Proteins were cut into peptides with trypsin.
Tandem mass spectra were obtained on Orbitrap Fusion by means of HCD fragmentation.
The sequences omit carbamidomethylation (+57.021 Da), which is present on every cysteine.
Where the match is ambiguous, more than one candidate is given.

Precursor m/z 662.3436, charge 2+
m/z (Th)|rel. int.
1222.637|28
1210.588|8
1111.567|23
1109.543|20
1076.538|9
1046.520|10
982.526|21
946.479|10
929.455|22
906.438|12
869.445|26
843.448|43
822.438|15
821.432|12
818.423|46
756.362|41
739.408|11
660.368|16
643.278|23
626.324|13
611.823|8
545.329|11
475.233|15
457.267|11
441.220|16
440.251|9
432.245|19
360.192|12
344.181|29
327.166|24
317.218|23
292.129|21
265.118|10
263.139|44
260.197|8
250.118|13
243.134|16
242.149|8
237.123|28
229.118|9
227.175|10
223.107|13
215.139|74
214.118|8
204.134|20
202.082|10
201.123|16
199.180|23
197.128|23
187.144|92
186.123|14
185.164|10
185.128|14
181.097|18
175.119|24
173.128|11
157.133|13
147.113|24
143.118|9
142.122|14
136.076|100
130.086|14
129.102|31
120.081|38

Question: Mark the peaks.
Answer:
  129.102 y1-H2O
  130.086 y1-NH3
  136.076 Imm-Y
  147.113 y1
  186.123 y2-H2O
  187.144 a2
  197.128 b2-H2O
  204.134 y2
  215.139 b2
  317.218 y3
  360.192 b3-H2O
  432.245 y4
  545.329 y5
  818.423 y8
  929.455 y9-NH3
  946.479 y9
  1109.543 y10
  1210.588 y11

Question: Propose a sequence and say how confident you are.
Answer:
1. ITYQGTDIDLGK, 0.99